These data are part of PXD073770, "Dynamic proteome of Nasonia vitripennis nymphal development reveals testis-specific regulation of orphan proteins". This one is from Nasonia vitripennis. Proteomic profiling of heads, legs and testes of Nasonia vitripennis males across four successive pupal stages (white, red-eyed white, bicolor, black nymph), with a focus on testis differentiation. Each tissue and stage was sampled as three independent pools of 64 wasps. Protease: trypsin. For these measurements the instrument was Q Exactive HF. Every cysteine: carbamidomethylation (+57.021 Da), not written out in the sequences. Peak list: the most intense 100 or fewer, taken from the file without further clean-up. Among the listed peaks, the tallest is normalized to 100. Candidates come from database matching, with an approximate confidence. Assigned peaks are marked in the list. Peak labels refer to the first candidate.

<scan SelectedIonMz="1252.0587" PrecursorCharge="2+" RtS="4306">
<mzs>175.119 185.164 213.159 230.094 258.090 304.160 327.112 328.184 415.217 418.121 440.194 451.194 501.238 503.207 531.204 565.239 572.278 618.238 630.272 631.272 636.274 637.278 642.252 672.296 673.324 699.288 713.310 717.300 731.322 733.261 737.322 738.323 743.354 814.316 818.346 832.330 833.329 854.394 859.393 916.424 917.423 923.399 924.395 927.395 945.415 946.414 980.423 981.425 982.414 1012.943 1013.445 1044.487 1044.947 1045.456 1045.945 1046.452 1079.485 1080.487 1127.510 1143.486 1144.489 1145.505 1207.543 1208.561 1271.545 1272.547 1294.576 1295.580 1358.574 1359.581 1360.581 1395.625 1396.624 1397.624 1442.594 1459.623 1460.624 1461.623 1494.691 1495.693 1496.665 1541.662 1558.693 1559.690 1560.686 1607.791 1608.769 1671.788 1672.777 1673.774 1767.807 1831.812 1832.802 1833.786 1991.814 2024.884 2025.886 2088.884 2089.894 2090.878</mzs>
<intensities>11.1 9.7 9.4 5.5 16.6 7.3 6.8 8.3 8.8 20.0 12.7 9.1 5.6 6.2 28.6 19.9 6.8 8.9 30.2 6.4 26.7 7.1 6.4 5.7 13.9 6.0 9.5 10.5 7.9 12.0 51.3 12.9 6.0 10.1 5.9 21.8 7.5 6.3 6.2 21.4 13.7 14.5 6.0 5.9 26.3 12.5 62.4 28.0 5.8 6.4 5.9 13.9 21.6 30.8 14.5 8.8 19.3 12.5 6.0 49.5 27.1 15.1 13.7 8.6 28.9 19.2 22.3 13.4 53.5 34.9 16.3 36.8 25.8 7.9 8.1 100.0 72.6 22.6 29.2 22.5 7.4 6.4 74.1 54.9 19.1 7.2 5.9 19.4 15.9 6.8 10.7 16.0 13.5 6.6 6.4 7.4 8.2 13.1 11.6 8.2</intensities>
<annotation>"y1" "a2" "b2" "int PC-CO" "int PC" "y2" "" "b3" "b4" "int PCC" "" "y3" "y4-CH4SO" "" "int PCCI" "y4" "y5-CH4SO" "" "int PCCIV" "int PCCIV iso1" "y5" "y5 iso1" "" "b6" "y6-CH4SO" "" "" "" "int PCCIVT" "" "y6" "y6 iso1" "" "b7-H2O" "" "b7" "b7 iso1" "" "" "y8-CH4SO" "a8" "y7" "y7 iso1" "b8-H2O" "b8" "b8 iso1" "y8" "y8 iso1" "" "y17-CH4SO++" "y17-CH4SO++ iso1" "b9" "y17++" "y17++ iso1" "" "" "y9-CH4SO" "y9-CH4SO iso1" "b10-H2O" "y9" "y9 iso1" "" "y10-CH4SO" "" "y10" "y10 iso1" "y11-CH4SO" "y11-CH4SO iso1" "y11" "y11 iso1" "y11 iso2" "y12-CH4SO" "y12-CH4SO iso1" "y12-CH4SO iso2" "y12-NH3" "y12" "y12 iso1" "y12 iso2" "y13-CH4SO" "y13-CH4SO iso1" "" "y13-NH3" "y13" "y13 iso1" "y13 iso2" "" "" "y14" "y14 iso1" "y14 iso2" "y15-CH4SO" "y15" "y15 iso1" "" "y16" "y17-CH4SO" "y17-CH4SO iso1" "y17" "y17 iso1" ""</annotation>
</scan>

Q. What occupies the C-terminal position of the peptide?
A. Arginine, R.

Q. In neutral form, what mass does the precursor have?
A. Applying (m/z − 1.00728) × 2 yields 2502.103 Da.

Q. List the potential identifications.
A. LVDSPCCIVTSQYGWTANM(+15.99)ER
Estimated confidence: confident

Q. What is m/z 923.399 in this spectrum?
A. That's y7 at m/z 923.399, in other words the last 7 residues (WTANMER), charge 1+.

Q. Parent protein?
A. Heat shock protein 83 (A0A7M7GKI1), residues 584 to 604; it is shared, with other genes numbering 1.